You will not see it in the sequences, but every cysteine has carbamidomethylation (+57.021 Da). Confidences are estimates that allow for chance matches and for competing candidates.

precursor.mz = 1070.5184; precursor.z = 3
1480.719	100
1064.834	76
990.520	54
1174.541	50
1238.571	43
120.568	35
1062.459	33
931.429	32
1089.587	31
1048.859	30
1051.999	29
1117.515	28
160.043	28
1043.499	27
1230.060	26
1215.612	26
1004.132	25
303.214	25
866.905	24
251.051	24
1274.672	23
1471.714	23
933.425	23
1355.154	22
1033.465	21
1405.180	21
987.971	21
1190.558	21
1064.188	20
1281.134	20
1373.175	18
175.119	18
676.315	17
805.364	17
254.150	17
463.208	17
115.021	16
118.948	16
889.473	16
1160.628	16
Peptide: GTLQ(deam)TM(ox)MAENIRDNTELNAVTTELQDRK
Reliability: 60%
Other contenders: GTLQTM(ox)MAENIRDNTELNAVTTELQDRK selected as M+1, probability 25%; anything else, probability 15%
Protein match: Chromosome condensation protein dpy-27 (dpy-27, P48996); Protein positions: 534-561; Protein's organism: Caenorhabditis elegans; Measured neutral mass: 3208.533 Da
Explained peaks, assuming the first:
| m/z | ion |
|---|---|
| 254.150 | b3-H2O |
| 303.214 | y2 |
| 889.473 | y7 |
| 990.520 | y8 |
| 1064.834 | precursor-NH3+++ |
| 1089.587 | y9 |
| 1160.628 | y10 |
| 1215.612 | y21++ |
| 1274.672 | y11 |
| 1281.134 | y22++ |
| 1373.175 | y24-CH4SO++ |
| 1405.180 | y24++ |

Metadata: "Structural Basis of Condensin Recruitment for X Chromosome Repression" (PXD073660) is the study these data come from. Organism(s): Caenorhabditis elegans. Experimental condition: treatment: BS3 cross-linking; dose: 0.5 mM BS3; extract: in-gel trypsin digest of cross-linked bands. Cleaved with trypsin. Source instrument: Orbitrap Ascend.